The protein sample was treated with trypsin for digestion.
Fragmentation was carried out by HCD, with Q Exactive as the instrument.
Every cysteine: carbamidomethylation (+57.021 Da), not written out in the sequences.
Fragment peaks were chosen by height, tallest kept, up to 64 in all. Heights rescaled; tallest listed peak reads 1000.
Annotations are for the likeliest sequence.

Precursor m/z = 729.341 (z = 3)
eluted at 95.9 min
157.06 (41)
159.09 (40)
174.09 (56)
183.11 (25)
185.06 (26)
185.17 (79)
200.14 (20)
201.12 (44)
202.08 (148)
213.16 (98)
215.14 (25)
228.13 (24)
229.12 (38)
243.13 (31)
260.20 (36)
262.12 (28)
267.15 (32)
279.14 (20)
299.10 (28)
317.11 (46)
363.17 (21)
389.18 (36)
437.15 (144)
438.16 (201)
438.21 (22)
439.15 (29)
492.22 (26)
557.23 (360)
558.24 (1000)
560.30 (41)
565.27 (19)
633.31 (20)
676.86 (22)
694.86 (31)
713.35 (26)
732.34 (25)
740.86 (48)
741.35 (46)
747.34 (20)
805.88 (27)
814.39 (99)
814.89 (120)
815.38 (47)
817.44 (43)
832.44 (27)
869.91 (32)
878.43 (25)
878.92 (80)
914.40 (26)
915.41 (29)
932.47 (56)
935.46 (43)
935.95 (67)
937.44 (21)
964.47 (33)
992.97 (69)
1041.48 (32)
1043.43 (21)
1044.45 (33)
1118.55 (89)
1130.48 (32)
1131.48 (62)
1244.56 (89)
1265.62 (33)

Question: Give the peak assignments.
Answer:
b2 202.08
y13++ 13C 814.89
y13++ 814.39
y9 1118.55
y14++ 878.92
y16++ 992.97
a2 174.09
y8 932.47
y12++ 740.86
b3 317.11
y15++ 935.46
y7 817.44
y5 560.30
imm W 159.09
y2 260.20
y10 1265.62
y14-H2O++ 869.91
b3-H2O 299.10
y13-NH3++ 805.88
b2-NH3 185.06
y12-NH3++ 732.34
int FNT 363.17
y10++ 633.31

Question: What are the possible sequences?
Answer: NSDLEFNTFWDEKGNEIK
Posterior probability: 99%

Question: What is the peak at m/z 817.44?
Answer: The peak at m/z 817.44 is assigned to y7, which represents the last 7 residues (EKGNEIK), charge 1+.

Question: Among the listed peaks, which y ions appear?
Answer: y2, y5, y7, y8, y9, y10, y12, y13, y14, y15 and y16.

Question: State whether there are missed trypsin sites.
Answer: 1, after K13.